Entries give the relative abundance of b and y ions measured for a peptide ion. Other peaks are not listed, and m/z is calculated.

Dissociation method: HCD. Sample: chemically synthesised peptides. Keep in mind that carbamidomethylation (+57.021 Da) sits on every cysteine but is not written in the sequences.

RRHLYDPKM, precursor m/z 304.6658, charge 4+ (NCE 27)
563.352   2% b4
469.751   4% b7^2+
450.268   7% b3
421.225   61% b6^2+
375.206   49% y3
363.712   33% b5^2+
313.210   26% b2
282.180   79% b4^2+
281.152   9% b6^3+
278.153   31% y2
225.638   100% b3^2+
188.456   3% b4^3+
188.107   8% y3^2+
157.108   4% b2^2+
150.761   3% b3^3+
150.058   12% y1

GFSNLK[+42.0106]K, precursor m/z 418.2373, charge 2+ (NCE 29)
631.377   100% y5
544.345   17% y4
430.302   21% y3
317.218   40% y2
292.129   3% b3
205.097   22% b2
147.113   13% y1

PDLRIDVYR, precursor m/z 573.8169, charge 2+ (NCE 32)
972.515   2% b8
809.452   2% b7
710.383   5% b6
665.362   3% y5
552.278   1% y4
525.291   1% y8^2+
467.777   100% y7^2+
437.251   9% y3
213.087   1% b2
175.119   6% y1

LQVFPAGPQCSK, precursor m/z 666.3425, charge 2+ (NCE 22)
1090.535   37% y10
991.467   38% y9
844.398   100% y8
747.345   4% y7
713.398   2% b7
676.308   9% y6
656.377   3% b6
619.287   4% y5
609.800   5% y11^2+
585.340   1% b5
545.771   4% y10^2+
496.237   6% y9^2+
488.287   30% b4
422.703   10% y8^2+
394.175   2% y3
341.218   66% b3
242.150   79% b2
234.145   2% y2
147.113   1% y1

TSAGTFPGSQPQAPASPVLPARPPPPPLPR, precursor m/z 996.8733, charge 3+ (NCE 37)
1759.038   1% y17
1503.916   1% y14
1286.213   5% y25^2+
1212.679   49% y24^2+
1194.711   2% y11
1164.153   7% y23^2+
1135.642   5% y22^2+
1092.126   5% y21^2+
1028.097   100% y20^2+
979.570   6% y19^2+
915.541   20% y18^2+
880.023   55% y17^2+
870.520   28% y8
831.496   2% y16^2+
795.978   6% y15^2+
773.467   3% y7
752.462   12% y14^2+
676.414   4% y6
654.401   3% y12^2+
597.859   6% y11^2+
579.361   2% y5
565.262   2% b6
418.193   3% b5
317.146   4% b4
272.172   8% y2
189.087   3% b2
175.119   5% y1

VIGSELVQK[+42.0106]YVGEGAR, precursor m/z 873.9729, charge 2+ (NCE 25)
1572.827   1% b15
1534.786   25% y14
1477.765   3% y13
1444.768   4% b13
1390.733   9% y12
1315.726   3% b12
1261.690   28% y11
1258.704   14% b11
1159.636   13% b10
1148.606   58% y10
1049.537   100% y9
996.572   18% b9
921.479   46% y8
826.467   11% b8
824.439   8% y15^2+
767.897   16% y14^2+
751.373   58% y7
739.386   3% y13^2+
698.408   25% b7
695.870   1% y12^2+
631.349   2% y11^2+
599.340   28% b6
588.310   29% y6
574.807   2% y10^2+
525.272   4% y9^2+
489.242   71% y5
486.256   29% b5
432.220   10% y4
357.213   5% b4
303.178   23% y3
270.181   5% b3
246.156   3% y2
213.160   14% b2
175.119   6% y1

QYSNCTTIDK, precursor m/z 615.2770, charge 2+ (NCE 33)
1101.488   15% y9
938.425   74% y8
851.393   30% y7
737.350   53% y6
577.319   38% y5
551.248   4% y9^2+
493.204   4% b4
476.271   40% y4
426.200   1% y7^2+
379.161   8% b3
375.224   31% y3
369.179   1% y6^2+
292.129   10% b2
262.140   100% y2
147.113   41% y1

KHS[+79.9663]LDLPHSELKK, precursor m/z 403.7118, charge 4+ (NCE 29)
838.478   16% y7
774.355   11% b6
741.425   18% y6
661.271   8% b5
590.340   5% y10^2+
533.798   14% y9^2+
495.248   4% y12^3+
476.285   20% y8^2+
419.743   100% y7^2+
388.292   15% y3
387.681   9% b6^2+
371.216   39% y6^2+
336.827   4% b8^3+
331.139   20% b5^2+
317.859   5% y8^3+
302.687   14% y5^2+
280.164   15% y7^3+
275.208   15% y2
266.161   16% b2
217.083   9% b3^2+
202.127   39% y5^3+
194.650   11% y3^2+
147.113   41% y1

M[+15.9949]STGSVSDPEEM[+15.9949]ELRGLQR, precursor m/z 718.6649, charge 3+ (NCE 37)
960.460   4% y17^2+
909.936   11% y16^2+
881.425   7% y15^2+
837.909   4% y14^2+
788.375   15% y13^2+
744.859   4% y12^2+
742.468   4% y6
687.346   100% y11^2+
574.298   7% y9^2+
509.777   4% y8^2+
473.283   19% y4
371.738   15% y6^2+
336.122   4% b3
235.075   44% b2
175.119   37% y1

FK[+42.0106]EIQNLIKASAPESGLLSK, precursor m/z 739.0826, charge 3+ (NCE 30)
1385.779   2% b12
1300.747   7% y13
1187.663   26% y12
1059.568   35% y11
1034.586   14% y19^2+
1028.578   9% b8
988.531   29% y10
949.533   100% y18^2+
915.493   15% b7
901.499   18% y9
885.012   34% y17^2+
878.467   2% b16^2+
830.462   71% y8
828.470   20% y16^2+
802.409   14% b6
764.441   13% y15^2+
733.409   13% y7
707.419   3% y14^2+
693.393   4% b12^2+
688.366   5% b5
657.874   4% b11^2+
650.877   4% y13^2+
614.358   11% b10^2+
604.366   13% y6
594.335   23% y12^2+
560.308   10% b4
517.334   4% y5
460.313   2% y4
458.250   4% b7^2+
451.253   2% y9^2+
447.224   36% b3
415.735   20% y8^2+
401.708   6% b6^2+
347.229   11% y3
344.687   2% b5^2+
318.181   68% b2
234.145   21% y2
147.113   8% y1

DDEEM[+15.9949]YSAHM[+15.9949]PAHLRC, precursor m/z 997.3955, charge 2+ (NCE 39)
1195.546   2% y10
1108.514   2% y9
1094.373   2% b9
1037.477   3% y8
900.418   7% y7
799.245   2% b6
753.382   100% y6
656.330   8% y5
636.182   5% b5
585.293   16% y4
519.242   2% y8^2+
489.146   22% b4
448.234   15% y3
360.104   30% b3
335.150   14% y2
231.061   33% b2
179.048   5% y1